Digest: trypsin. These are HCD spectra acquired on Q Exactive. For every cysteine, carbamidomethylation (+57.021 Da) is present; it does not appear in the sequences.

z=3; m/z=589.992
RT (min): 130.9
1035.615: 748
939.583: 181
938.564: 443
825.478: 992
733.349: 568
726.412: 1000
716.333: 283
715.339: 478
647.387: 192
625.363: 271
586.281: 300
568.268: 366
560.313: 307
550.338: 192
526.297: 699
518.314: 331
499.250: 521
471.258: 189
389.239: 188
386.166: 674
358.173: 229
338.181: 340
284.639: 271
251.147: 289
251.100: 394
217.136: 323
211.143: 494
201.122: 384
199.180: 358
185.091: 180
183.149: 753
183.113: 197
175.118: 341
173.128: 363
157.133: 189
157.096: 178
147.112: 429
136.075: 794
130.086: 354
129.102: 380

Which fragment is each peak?
y1-H2O (129.10), y1-NH3 (130.09), y1 (147.11), a2 (157.10), internal IS-CO (173.13), internal IS-H2O (183.11), internal PL-CO (183.15), b2 (185.09), internal IS (201.12), internal PL (211.14), internal HL (251.15), internal TVH (338.18), a4 (358.17), b4 (386.17), y3 (389.24), b5 (499.25), y9++ (518.31), y4 (526.30), b6-H2O (568.27), b6 (586.28), y5 (625.36), internal PLVTVH (647.39), b7-H2O (715.34), y6 (726.41), b7 (733.35), y7 (825.48), y8 (938.56), y9 (1035.62)

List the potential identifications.
PSSNISFPLVTVHLEK
Assignment confidence: almost certain

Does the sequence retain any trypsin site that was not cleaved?
No missed cleavages.

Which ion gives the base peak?
It is y6 at m/z 726.412: the last 6 residues (TVHLEK), charge 1+.

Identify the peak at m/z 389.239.
Ion y3 is the peak at m/z 389.239: the last 3 residues (LEK), charge 1+.

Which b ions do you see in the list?
b2, b4, b5, b6 and b7.